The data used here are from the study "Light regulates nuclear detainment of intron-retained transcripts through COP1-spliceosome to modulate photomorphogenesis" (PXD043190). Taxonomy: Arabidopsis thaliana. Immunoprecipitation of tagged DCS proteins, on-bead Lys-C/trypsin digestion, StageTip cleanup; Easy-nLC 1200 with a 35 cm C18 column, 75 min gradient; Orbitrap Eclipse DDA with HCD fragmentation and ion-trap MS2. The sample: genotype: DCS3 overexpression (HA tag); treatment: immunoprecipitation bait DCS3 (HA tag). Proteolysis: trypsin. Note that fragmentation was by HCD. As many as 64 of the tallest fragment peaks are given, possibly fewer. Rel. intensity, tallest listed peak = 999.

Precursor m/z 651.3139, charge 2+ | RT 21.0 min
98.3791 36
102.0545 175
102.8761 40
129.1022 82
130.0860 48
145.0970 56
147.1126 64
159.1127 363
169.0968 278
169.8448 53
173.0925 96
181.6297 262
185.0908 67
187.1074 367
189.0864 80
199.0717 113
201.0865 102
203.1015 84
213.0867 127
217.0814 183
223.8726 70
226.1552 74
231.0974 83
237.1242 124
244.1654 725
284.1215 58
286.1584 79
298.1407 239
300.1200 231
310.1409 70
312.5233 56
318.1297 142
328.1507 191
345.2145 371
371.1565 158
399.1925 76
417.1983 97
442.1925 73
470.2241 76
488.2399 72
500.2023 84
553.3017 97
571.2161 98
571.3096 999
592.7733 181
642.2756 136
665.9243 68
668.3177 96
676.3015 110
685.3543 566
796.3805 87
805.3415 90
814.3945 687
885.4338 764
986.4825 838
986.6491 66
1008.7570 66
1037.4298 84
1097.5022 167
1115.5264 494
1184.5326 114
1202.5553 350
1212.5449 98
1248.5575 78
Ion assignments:
- 147.1126: y1+ +K
- 244.1654: y2+ +P
- 345.2145: y3+ +T
- 571.3096: y5+ +PE
- 685.3543: y6+ +N
- 814.3945: y7+ +E
- 885.4338: y8+ +A
- 986.4825: y9+ +T
- 1115.5264: y10+ +E
- 1202.5553: y11+ +S
- 187.1074: b2+ +VS
- 417.1983: b4+ +ET
- 488.2399: b5+ +A
- 129.1022: y1-H2O+
- 130.0860: y1-NH3+
- 226.1552: y2-H2O+
- 553.3017: y5-H2O+
- 668.3177: y6-NH3+
- 796.3805: y7-H2O+
- 1097.5022: y10-H2O+
- 1184.5326: y11-H2O+
- 592.7733: y11-H2O++
- 169.0968: b2-H2O+
- 298.1407: b3-H2O+
- 399.1925: b4-H2O+
- 470.2241: b5-H2O+
- 159.1127: a2+
- 145.0970: internal TA-CO
- 173.0925: internal TA
- 189.0864: internal SE-CO
- 199.0717: internal SE-H2O
- 201.0865: internal AE
- 203.1015: internal ET-CO
- 213.0867: internal ET-H2O
- 217.0814: internal SE
- 231.0974: internal ET
- 300.1200: internal SET-H2O
- 310.1409: internal PET-H2O
- 318.1297: internal SET
- 328.1507: internal PET
- 442.1925: internal NPET
- 102.0545: immonium E
Sequence: VSETAENPETPK, secure
Error: -1.1 ppm | Bonds covered: 10 of 11 | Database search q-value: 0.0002